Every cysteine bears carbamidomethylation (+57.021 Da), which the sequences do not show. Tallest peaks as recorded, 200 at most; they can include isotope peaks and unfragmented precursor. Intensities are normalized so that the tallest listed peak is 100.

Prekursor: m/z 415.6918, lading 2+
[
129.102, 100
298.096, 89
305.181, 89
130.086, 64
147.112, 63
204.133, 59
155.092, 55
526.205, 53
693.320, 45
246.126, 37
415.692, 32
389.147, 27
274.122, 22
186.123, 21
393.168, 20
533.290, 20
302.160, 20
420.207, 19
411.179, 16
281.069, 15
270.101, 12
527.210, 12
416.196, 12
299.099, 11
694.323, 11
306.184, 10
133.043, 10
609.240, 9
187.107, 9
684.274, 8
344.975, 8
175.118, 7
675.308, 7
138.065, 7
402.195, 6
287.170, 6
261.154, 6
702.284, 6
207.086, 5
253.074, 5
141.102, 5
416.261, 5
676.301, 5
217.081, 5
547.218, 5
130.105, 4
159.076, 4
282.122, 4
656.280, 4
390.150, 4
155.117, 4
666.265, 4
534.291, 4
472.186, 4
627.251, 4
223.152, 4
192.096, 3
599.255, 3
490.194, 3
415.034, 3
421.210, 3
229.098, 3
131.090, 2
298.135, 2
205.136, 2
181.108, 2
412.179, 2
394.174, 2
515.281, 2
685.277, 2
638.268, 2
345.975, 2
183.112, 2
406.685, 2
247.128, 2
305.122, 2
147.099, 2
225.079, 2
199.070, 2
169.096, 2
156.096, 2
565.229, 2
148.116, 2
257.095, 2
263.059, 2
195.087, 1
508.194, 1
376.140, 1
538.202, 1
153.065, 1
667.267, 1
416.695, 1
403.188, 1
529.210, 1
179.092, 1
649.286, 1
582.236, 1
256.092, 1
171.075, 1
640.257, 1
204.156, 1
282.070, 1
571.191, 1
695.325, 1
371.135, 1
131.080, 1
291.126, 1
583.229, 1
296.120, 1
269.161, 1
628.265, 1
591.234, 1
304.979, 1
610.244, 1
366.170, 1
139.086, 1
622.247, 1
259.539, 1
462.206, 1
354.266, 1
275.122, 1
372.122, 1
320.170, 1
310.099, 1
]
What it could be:
1) HCLDTGK	firm
Chemical formula: C33H55N11O12S; Bond coverage: 6 of 6; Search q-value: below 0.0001; Species: Mus musculus
Fragment ions:
- 129.10: y1-H2O
- 130.09: y1-NH3
- 130.11: y1-H2O iso1
- 131.08: int(TG-CO)
- 131.09: y1-NH3 iso1
- 133.04: imm(C(cam))
- 147.11: y1
- 148.12: y1 iso1
- 159.08: int(TG)
- 186.12: y2-H2O
- 187.11: y2-NH3
- 199.07: int(DT-H2O)
- 204.13: y2
- 205.14: y2 iso1
- 217.08: int(DT)
- 246.13: int(CL-CO)
- 247.13: int(CL-CO) iso1
- 270.10: a2
- 274.12: int(CL)
- 275.12: int(CL) iso1
- 287.17: y3-H2O
- 298.10: b2
- 299.10: b2 iso1
- 305.12: b5-H2O++
- 305.18: y3
- 306.18: y3 iso1
- 389.15: int(CLD)
- 390.15: int(CLD) iso1
- 393.17: b3-H2O
- 394.17: b3-H2O iso1
- 402.20: y4-H2O
- 406.69: precursor-H2O++
- 411.18: b3
- 412.18: b3 iso1
- 415.69: precursor++
- 416.20: precursor++ iso1
- 416.70: precursor++ iso2
- 420.21: y4
- 421.21: y4 iso1
- 490.19: int(CLDT)
- 508.19: b4-H2O
- 515.28: y5-H2O
- 526.21: b4
- 527.21: b4 iso1
- 533.29: y5
- 534.29: y5 iso1
- 599.26: a5
- 609.24: b5-H2O
- 610.24: b5-H2O iso1
- 627.25: b5
- 656.28: a6
- 666.27: b6-H2O
- 667.27: b6-H2O iso1
- 675.31: y6-H2O
- 684.27: b6
- 685.28: b6 iso1
- 693.32: y6
- 694.32: y6 iso1
- 695.33: y6 iso2

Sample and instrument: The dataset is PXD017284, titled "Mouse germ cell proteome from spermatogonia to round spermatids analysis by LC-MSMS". Taxon: Mus musculus. Proteomic profiling of mouse male germ cells isolated at nine sub-stages of spermatogenesis, from spermatogonia through meiosis to round spermatids. Each sample's peptides were split into five high-pH fractions and each fraction was analysed three times. Recorded for this sample: material: male germ cells; fraction: fraction 1. The peptides result from digestion with trypsin. The fragmentation method was HCD, and the measurements were made on Q Exactive HF.